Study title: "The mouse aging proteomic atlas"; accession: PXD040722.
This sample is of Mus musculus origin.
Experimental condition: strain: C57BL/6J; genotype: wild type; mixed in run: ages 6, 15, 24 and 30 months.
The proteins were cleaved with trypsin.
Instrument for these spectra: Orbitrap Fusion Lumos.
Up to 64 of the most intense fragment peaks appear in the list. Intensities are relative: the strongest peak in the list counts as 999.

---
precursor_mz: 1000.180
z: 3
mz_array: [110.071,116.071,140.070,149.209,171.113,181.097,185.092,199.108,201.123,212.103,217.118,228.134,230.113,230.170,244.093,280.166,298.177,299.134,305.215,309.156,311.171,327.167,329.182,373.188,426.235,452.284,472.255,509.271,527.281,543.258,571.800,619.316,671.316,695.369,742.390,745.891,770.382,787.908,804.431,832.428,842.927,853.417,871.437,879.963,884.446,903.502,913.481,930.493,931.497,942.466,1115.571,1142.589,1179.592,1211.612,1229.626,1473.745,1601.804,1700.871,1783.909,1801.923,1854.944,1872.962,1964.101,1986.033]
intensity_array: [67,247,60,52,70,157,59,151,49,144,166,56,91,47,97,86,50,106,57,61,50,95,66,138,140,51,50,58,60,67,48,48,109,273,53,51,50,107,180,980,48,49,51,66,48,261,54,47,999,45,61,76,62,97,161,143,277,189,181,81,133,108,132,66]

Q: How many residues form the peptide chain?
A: It contains 26 residues.

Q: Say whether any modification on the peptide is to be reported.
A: The answer is yes: a TMTpro tag on the N-terminus.

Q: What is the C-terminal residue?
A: P, that is, proline.

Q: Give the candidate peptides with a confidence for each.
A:
- [TMTpro]-FGGEHVPNSPFQVTALAGDQPTVQTP - confident

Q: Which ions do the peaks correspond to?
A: 110.07 is imm(H); 116.07 is y1; 185.09 is SP internal; 199.11 is y2-H2O; 201.12 is VT internal; 212.10 is PN internal; 217.12 is y2; 228.13 is QV internal; 230.11 is QT internal; 244.09 is DQ internal; 280.17 is PTV-H2O internal; 298.18 is PTV internal; 299.13 is PNS internal; 305.22 is intact tag; 311.17 is VPN internal; 327.17 is y3-H2O; 329.18 is QVT internal; 373.19 is PFQ internal; 426.24 is y4-H2O; 452.28 is b1; 472.26 is PFQV internal; 527.28 is y5-H2O; 543.26 is PNSPF internal; 571.80 is b8²⁺; 671.32 is PNSPFQ internal; 695.37 is b4; 804.43 is a5; 832.43 is b5; 903.50 is a6; 913.48 is b6-H2O; 931.50 is b6; 1142.59 is b8; 1179.59 is y12-H2O; 1211.61 is b9-H2O; 1229.63 is b9; 1473.75 is b11; 1601.80 is b12; 1700.87 is b13; 1783.91 is b14-H2O; 1801.92 is b14; 1854.94 is b15-H2O; 1872.96 is b15; 1986.03 is b16

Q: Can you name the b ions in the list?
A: b1, b4, b5, b6, b8, b9, b11, b12, b13, b14, b15 and b16.

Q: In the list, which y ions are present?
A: y1 and y2.

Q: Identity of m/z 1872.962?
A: The peak at m/z 1872.962 is assigned to b15, which represents the first 15 residues (FGGEHVPNSPFQVTA), charge 1+.